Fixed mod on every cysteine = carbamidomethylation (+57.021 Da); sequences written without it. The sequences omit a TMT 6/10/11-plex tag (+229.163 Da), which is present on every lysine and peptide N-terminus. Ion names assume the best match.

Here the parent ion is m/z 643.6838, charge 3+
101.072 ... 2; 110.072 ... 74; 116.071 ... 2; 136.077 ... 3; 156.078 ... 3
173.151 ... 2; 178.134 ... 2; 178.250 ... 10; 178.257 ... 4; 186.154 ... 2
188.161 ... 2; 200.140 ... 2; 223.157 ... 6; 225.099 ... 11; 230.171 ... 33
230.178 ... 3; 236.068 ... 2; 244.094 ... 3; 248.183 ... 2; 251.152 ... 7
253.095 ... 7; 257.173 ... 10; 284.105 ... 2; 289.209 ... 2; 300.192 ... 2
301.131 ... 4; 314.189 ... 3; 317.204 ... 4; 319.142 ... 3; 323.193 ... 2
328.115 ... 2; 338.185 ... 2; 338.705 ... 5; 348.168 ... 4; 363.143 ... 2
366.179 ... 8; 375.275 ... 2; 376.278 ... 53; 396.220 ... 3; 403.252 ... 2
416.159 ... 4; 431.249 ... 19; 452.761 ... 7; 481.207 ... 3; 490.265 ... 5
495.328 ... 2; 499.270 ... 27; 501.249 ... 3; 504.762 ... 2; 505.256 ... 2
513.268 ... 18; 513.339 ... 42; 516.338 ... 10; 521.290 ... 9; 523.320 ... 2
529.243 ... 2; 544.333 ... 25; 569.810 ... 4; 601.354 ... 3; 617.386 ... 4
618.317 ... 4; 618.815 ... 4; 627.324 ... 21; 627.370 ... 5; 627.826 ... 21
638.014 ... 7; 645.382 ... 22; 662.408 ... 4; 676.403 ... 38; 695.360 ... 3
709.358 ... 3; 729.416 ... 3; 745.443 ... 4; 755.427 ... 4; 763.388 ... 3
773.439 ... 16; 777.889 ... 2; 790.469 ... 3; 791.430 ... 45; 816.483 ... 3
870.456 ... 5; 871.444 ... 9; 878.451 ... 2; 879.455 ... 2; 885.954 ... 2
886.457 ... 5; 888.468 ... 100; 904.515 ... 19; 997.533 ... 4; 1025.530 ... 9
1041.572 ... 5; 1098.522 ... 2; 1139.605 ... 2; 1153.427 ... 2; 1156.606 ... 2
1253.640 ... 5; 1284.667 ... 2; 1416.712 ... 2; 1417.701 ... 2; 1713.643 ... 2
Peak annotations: [(376.28, "y1"), (513.34, "y2"), (257.17, "y2++"), (676.40, "y3"), (338.71, "y3++"), (791.43, "y4"), (396.22, "y4++"), (904.52, "y5"), (452.76, "y5++"), (1041.57, "y6"), (521.29, "y6++"), (1156.61, "y7"), (1284.67, "y8"), (317.20, "b1"), (431.25, "b2"), (544.33, "b3"), (645.38, "b4"), (773.44, "b5"), (888.47, "b6"), (1025.53, "b7"), (513.27, "b7++"), (569.81, "b8++"), (1253.64, "b9"), (627.32, "b9++"), (1416.71, "b10"), (495.33, "y2-H2O"), (627.37, "b4-H2O"), (755.43, "b5-H2O"), (870.46, "b6-H2O"), (871.44, "b6-NH3"), (618.32, "b9-H2O++"), (618.82, "b9-NH3++"), (289.21, "a1"), (403.25, "a2"), (516.34, "a3"), (617.39, "a4"), (745.44, "a5"), (997.53, "a7"), (638.01, "p-NH3+++"), (223.16, "internal HL-CO"), (225.10, "internal DH-CO"), (244.09, "internal QD"), (251.15, "internal HL"), (253.10, "internal DH"), (301.13, "internal YH"), (366.18, "internal DHL"), (416.16, "internal DYH"), (481.21, "internal DHLD"), (529.24, "internal HLDY"), (101.07, "imm Q"), (110.07, "imm H"), (136.08, "imm Y"), (230.17, "whole tag"), (627.83, "b9++ iso1")]
Proposed peptide: SNLTQDHLDYHK
Probability: 99%
Alternative assignments: -
Mods: only the fixed ones | Molecular formula: C79[13C]8H135N21[15N]2O26 | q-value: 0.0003 | Neutral mass: 1928.030 Da | Specificity: one end was not made by the enzyme

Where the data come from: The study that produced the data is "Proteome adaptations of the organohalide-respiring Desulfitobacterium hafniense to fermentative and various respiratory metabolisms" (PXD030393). The sample under study is from Desulfitobacterium hafniense DCB-2. The sample: strain: DCB-2; material: cells; extract: OFF-Gel peptide fraction; fraction: 08. Proteolysis was carried out with trypsin. Instrument: Orbitrap Fusion Lumos, HCD.